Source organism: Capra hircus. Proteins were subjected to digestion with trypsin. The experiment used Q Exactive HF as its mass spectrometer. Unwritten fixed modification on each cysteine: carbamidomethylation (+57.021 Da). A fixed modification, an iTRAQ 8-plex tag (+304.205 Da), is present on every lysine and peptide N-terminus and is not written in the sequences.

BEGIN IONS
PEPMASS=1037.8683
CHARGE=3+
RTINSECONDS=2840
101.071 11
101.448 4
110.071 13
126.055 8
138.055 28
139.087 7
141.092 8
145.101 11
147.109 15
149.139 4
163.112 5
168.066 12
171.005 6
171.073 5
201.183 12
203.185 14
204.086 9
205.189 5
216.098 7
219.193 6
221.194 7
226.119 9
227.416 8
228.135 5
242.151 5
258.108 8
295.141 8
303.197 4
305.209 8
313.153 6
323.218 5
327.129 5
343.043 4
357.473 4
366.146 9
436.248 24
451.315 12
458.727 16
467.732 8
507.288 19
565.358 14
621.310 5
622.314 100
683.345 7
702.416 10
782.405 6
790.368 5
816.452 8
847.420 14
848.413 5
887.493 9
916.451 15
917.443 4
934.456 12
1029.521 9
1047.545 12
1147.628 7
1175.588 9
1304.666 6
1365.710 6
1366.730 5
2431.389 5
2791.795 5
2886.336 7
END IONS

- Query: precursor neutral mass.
  Neutral mass = 3 × (m/z − 1.00728) = 3110.583 Da.

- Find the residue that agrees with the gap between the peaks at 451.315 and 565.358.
  The distance between the peaks is 114.043, which fits the residue mass of asparagine (N), 114.043.

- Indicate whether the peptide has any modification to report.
  Negative.

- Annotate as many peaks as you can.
  622.314  b3
436.248  b1
507.288  b2
916.451  b6-H2O
565.358  y2
847.420  b5
110.071  imm(H)
934.456  b6
451.315  y1
1047.545  b7
101.071  imm(Q)
702.416  y3
226.119  internal PQ
1029.521  b7-H2O
887.493  y5
1175.588  b8
366.146  internal SMF
258.108  internal QE
305.209  tag ion
816.452  y4
216.098  internal QS
1147.628  y7
1365.710  y9
228.135  internal NL
917.443  b6-NH3

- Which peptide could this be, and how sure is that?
  MADPQSIQESQNLSMFLANHNK
Certainty: confident, 99%

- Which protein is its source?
  Cytoplasmic FMR1-interacting protein (A0A8C2N800), residues 198 to 219; the same sequence is also encoded elsewhere (other genes: 3).

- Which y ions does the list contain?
  y1, y2, y3, y4, y5, y7 and y9.

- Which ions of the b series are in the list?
  b1, b2, b3, b5, b6, b7 and b8.